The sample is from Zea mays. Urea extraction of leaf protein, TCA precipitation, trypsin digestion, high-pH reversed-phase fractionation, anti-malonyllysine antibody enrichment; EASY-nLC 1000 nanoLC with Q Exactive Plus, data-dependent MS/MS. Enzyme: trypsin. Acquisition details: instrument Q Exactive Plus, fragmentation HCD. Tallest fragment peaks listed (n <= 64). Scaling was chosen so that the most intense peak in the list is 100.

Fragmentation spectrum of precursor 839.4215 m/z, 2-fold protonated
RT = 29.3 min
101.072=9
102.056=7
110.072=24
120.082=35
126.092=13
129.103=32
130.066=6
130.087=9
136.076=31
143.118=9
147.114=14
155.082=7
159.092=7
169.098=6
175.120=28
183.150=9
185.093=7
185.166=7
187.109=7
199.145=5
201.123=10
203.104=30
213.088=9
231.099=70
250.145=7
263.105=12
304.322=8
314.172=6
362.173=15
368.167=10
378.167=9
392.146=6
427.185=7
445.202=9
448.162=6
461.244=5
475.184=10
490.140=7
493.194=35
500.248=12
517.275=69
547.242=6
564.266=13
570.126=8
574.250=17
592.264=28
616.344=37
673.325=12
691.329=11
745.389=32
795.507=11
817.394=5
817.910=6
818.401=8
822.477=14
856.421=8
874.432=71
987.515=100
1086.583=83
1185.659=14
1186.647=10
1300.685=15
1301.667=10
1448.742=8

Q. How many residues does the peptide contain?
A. It has 15 residues.

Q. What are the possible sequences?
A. TEFDVVIEEVPSSAR (99%)

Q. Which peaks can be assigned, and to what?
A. 102.056 (E immonium), 120.082 (F immonium), 175.120 (y1), 185.093 (internal PS), 199.145 (internal VV), 203.104 (a2), 213.088 (b2-H2O), 231.099 (b2), 263.105 (internal FD), 314.172 (internal DVV), 362.173 (internal FDV), 378.167 (b3), 392.146 (internal EFD), 461.244 (internal FDVV), 475.184 (b4-H2O), 493.194 (b4), 500.248 (y5-NH3), 517.275 (y5), 564.266 (a5), 574.250 (b5-H2O), 592.264 (b5), 616.344 (y6), 673.325 (b6-H2O), 691.329 (b6), 745.389 (y7), 856.421 (y8-H2O), 874.432 (y8), 987.515 (y9), 1086.583 (y10), 1185.659 (y11), 1186.647 (y11+i), 1300.685 (y12), 1301.667 (y12+i)

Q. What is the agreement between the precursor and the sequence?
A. Compared with the calculated m/z (839.4201), the error amounts to +1.6 ppm.

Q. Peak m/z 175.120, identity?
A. mz=175.120; ion=y1; description=the last residue (R), charge 1+

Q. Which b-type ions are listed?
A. b2, b3, b4, b5 and b6.

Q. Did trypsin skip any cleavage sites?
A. Count: 0.